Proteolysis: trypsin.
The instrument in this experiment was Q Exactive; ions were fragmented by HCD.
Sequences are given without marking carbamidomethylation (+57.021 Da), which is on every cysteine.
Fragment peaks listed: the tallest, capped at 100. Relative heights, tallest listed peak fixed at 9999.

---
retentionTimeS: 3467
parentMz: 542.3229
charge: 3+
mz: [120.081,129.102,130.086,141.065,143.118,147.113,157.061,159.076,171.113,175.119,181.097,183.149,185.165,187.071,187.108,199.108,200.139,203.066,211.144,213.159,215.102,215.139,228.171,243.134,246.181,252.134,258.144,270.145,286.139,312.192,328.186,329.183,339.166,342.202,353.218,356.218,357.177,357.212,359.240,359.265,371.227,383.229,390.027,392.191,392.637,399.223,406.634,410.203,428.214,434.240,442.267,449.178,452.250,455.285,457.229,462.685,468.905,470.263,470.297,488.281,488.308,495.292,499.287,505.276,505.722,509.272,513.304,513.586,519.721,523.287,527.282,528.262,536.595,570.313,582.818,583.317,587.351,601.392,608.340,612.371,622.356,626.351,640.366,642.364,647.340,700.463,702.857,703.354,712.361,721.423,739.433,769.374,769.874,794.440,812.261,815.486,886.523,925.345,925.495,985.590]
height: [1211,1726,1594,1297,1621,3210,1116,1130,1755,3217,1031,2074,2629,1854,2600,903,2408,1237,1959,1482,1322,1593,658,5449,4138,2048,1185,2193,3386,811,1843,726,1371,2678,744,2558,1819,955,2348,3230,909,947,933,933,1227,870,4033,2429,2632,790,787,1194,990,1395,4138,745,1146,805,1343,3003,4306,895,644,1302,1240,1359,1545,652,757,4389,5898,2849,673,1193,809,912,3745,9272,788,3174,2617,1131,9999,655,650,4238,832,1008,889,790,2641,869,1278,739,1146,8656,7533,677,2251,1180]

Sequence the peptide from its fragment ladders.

Since the precursor at m/z 542.3229 has charge 3+, its neutral mass is 1623.947 Da.

y-ion series, C-terminus onward, starting at 19.018 (water plus a proton):
y1 147.113: +128.095 = K
y2 246.181: +99.068 = V
y3 359.265: +113.084 = L/I
y4 488.308: +129.043 = E
y5 601.392: +113.084 = L/I
y6 700.463: +99.071 = V
y7 815.486: +115.023 = D
y8 886.523: +71.037 = A
y9 985.590: +99.067 = V
MH+ minus the last y ion: 639.36 = an unresolved gap

b series, read from the N-terminus, starting from a proton (1.007):
b2 211.144: +210.137 = maybe L/I + P; order not shown
b3 312.192: +101.048 = T
b4 383.229: +71.037 = A
b5 470.263: +87.034 = S
b7 640.366: +170.103 = maybe A + V, or G + L/I; order not shown
b8 739.433: +99.067 = V
b ion 925.495: +186.062 = maybe W, or A + D, or E + G; order not shown

Combined: [gap 210.137]TAS[gap 170.103]VADVLELVK. These steps give only the mass of each gap. Any L could be I.

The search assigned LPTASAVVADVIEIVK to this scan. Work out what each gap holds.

The gap of 210.137 is LP, calculated 210.137.
The gap of 170.103 is AV, calculated 170.106.
The peptide's calculated mass is 1623.945 Da.

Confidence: 0.99
Assignments:
- y1, 147.113
- y2, 246.181
- y3, 359.265
- y4, 488.308
- y5, 601.392
- y6, 700.463
- y7, 815.486
- y8, 886.523
- y9, 985.590
- b2, 211.144
- b3, 312.192
- b4, 383.229
- b5, 470.263
- b7, 640.366
- b8, 739.433
- b10, 925.495
- y1-H2O, 129.102
- y1-NH3, 130.086
- y2-H2O, 228.171
- y4-H2O, 470.297
- b5-H2O, 452.250
- b6-H2O, 523.287
- b7-H2O, 622.356
- b8-H2O, 721.423
- a2, 183.149
- a5, 442.267
- a7, 612.371
- internal-PTA-H2O, 252.134
- internal-SAV, 258.144
- internal-PTA, 270.145
- internal-VAD, 286.139
- internal-DVI, 328.186
- internal-ASAV, 329.183
- internal-VIE, 342.202
- internal-IEI, 356.218
- internal-PTAS, 357.177
- internal-SAVV, 357.212
- internal-ADVI, 399.223
- internal-PTASA, 428.214
- internal-VIEI, 455.285
- internal-DVIE, 457.229
- internal-PTASAV, 527.282